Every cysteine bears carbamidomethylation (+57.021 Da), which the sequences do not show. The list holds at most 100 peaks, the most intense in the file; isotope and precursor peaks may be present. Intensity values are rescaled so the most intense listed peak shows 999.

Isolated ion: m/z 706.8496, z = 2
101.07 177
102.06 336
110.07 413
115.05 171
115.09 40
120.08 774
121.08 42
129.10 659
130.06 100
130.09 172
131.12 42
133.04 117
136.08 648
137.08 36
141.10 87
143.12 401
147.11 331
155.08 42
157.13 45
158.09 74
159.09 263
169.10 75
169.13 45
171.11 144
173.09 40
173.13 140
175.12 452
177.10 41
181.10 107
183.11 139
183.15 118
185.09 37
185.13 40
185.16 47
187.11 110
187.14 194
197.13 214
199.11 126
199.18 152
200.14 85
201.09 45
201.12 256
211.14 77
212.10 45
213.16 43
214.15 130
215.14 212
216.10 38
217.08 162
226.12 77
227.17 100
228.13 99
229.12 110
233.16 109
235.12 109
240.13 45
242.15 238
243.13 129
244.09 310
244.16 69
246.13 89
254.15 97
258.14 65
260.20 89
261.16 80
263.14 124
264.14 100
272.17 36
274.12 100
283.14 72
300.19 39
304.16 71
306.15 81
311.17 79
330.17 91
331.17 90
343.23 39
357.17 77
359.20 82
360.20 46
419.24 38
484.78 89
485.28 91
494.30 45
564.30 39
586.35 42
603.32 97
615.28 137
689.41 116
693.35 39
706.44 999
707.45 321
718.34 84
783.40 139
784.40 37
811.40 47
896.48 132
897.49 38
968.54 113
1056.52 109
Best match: GGELCLSMASFLK 99%
PTMs: only the fixed ones; Theoretical neutral mass: 1411.6840 Da; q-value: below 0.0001; Neutral mass: 1411.685 Da
Fragment assignments: imm E (102.06), b2 (115.05), imm F (120.08), imm F iso1 (121.08), y1-H2O (129.10), y1-NH3 (130.09), imm C(cam) (133.04), y1 (147.11), a3 (216.10), b3 (244.09), y2 (260.20), b4 (357.17), y4 (494.30), y7 (783.40), y7 iso1 (784.40), y8 (896.48), y9 (1056.52)

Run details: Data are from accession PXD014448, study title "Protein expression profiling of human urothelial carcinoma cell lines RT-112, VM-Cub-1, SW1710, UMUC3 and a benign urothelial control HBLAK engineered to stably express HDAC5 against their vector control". In terms of species, the sample is from Homo sapiens. The sample: strain: UM-UC-3; material: cultured cells; genotype: empty vector control; health: urothelial carcinoma; medium: DMEM GlutaMAX with 10% fetal calf serum. Proteins were digested with trypsin. Acquired on Q Exactive with HCD.